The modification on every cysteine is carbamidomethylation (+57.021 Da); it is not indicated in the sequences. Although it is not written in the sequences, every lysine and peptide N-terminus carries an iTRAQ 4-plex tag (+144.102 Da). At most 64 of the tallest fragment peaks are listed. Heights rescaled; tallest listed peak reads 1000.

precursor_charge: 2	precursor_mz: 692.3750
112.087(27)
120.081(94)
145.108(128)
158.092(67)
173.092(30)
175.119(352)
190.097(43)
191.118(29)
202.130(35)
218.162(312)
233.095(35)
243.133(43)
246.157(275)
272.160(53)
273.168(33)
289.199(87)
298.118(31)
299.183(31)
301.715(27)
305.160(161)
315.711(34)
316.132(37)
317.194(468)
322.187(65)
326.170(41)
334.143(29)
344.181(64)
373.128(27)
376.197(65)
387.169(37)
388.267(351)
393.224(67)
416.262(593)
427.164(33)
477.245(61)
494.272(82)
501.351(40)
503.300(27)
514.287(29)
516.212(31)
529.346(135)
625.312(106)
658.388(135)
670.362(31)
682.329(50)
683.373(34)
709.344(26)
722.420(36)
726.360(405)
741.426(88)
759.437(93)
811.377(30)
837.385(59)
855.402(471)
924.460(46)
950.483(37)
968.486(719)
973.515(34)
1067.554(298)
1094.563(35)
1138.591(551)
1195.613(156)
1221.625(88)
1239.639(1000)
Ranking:
#1 TAVLETMTAFR (99%)
Elemental formula: C58[13C]3H102N15[15N]O18S
Calculated monoisotopic mass: 1382.7350 Da
Error: +0.3 ppm
Intensity explained: 77%
Bond coverage: 10 of 10
From protein: Delta-aminolevulinic acid dehydratase (Alad, P10518)
Organism: Mus musculus
Observed mass: 1382.735 Da
Order not fixed by the main ion series: none
Assignments: immonium R-NH3 at 112.087; immonium F at 120.081; intact tag at 145.108; y1-NH3 at 158.092; internal-TA at 173.092; y1 at 175.119; a1 at 218.162; internal-TM at 233.095; internal-LE at 243.133; b1 at 246.157; a2 at 289.199; b2-H2O at 299.183; y2-NH3 at 305.160; internal-TMT-H2O at 316.132; b2 at 317.194; y2 at 322.187; internal-LET-H2O at 326.170; internal-TMT at 334.143; internal-LET at 344.181; y3-NH3 at 376.197; a3 at 388.267; y3 at 393.224; b3 at 416.262; y4-NH3 at 477.245; y4 at 494.272; a4 at 501.351; b4 at 529.346; y5 at 625.312; b5 at 658.388; prec-H2O 2+ at 683.373; y6 at 726.360; b6-H2O at 741.426; b6 at 759.437; y7-H2O at 837.385; y7 at 855.402; y8-H2O at 950.483; y8 at 968.486; b8-H2O at 973.515; y9 at 1067.554; y10 at 1138.591

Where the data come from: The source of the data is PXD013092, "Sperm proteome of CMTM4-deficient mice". The sample derives from Mus musculus. The sample: material: sperm; itraq mix: Cmtm4 knockout and wild type. Digestion was done with trypsin. MS instrument: Q Exactive.